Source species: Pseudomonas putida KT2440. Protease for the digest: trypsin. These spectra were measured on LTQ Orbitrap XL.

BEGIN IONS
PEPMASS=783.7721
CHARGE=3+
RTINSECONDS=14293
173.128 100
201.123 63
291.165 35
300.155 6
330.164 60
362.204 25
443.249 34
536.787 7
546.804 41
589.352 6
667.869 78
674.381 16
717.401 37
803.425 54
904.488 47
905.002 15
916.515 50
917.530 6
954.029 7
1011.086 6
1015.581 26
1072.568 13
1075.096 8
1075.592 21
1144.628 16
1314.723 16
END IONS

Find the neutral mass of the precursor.
The expression (m/z − 1.00728) × 3 evaluates to 2348.294 Da.

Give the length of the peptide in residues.
The peptide has 22 residues.

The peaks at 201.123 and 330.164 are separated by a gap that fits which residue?
It works out to 129.041, which fits glutamate (E) (residue mass 129.043).

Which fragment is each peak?
m/z 173.128: a2
m/z 201.123: b2
m/z 291.165: y3
m/z 300.155: internal GLE
m/z 330.164: b3
m/z 362.204: y4
m/z 443.249: b4
m/z 546.804: b10^2
m/z 667.869: b12^2
m/z 674.381: y7
m/z 717.401: b13^2
m/z 803.425: y8
m/z 904.488: y17^2
m/z 916.515: y9
m/z 954.029: y18^2
m/z 1015.581: y10
m/z 1075.096: y20^2
m/z 1144.628: y11
m/z 1314.723: y13

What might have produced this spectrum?
SLELVKEVHGLEVLEQALASGK
Confidence: 99%

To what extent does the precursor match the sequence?
Calculated m/z 783.7723 implies an error of -0.3 ppm.

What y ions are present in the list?
y3, y4, y7, y8, y9, y10, y11, y13, y17, y18 and y20.